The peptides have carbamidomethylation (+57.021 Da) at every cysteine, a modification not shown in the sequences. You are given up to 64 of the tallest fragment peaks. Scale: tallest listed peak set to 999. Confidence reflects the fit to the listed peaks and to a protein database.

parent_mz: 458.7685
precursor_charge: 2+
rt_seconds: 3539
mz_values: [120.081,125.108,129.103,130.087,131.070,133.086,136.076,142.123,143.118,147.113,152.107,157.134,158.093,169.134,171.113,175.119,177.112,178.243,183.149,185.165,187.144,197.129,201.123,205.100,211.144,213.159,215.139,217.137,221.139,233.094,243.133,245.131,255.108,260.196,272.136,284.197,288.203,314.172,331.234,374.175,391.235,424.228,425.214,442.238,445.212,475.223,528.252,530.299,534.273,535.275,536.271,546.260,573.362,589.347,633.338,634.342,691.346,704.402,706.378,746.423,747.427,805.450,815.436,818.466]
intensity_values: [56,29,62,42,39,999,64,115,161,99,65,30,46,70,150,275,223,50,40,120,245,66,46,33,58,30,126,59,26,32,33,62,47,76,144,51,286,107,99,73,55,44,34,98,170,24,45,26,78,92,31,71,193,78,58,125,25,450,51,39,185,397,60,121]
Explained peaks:
a2: 143.118
y1-NH3: 158.093
b2: 171.113
y1: 175.119
b3: 284.197
y2: 288.203
y4: 534.273
y5: 633.338
y6: 746.423
Sequences that fit:
1. VALVMDIR 99%
Elemental formula: C40H73N11O11S
Mass error: +1.4 ppm
Explained intensity: 16%
Cleavages seen: 5 of 7
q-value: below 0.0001
Measured neutral mass: 915.522 Da
Order taken from the database: V1-A2, M5-D6

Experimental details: The sample analysed here came from Moorella thermoacetica ATCC 39073. Recorded for this sample: strain: ATCC 39073. Proteins were digested with trypsin. Note that the data were acquired on Orbitrap Fusion Lumos with HCD fragmentation.